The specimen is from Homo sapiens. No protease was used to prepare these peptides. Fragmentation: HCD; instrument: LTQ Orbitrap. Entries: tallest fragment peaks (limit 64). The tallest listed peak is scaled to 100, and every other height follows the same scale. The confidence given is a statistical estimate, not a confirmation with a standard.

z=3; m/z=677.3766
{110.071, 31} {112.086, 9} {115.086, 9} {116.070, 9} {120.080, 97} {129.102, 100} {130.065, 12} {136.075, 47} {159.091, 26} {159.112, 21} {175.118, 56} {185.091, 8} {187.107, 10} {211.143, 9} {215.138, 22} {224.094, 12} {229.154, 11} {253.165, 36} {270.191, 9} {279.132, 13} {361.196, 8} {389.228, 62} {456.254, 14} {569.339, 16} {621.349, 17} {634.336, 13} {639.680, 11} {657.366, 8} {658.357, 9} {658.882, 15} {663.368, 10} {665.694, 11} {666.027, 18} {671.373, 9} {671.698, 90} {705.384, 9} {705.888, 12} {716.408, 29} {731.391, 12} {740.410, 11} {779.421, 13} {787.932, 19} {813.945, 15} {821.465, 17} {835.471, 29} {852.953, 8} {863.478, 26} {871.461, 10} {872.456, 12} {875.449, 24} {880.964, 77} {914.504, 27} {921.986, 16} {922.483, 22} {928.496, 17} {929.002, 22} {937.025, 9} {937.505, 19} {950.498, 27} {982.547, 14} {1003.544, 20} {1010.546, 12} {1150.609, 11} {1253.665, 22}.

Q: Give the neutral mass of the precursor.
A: 2029.108 Da, from (m/z − 1.00728) × 3.

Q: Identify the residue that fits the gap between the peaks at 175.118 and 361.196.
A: The residue matching the gap of 186.078 is tryptophan (W), residue mass 186.079.

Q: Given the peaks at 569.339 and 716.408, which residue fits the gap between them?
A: Observed difference: 147.069. Matching residue: phenylalanine (F). Residue mass: 147.068.

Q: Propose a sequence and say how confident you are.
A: IRGEIFFFKDRFIWR
Probability correct: 99%

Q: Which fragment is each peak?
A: 112.086: imm. R-NH3 | 120.080: imm. F | 159.091: imm. W | 175.118: y1 | 253.165: b2-NH3 | 270.191: b2 | 361.196: y2 | 389.228: y5++ | 456.254: b4 | 569.339: b5 | 621.349: y4 | 639.680: y14+++ | 671.373: prec-H2O+++ | 671.698: prec-NH3+++ | 705.384: b11++ | 705.888: b11++ 13C | 716.408: b6 | 731.391: y10++ | 779.421: y11-NH3++ | 787.932: y11++ | 863.478: b7 | 872.456: y13-NH3++ | 875.449: y6-NH3 | 880.964: y13++ | 928.496: b14++ | 929.002: b14++ 13C | 950.498: y14-NH3++ | 982.547: a8 | 1003.544: y7-NH3 | 1010.546: b8 | 1150.609: y8-NH3 | 1253.665: b10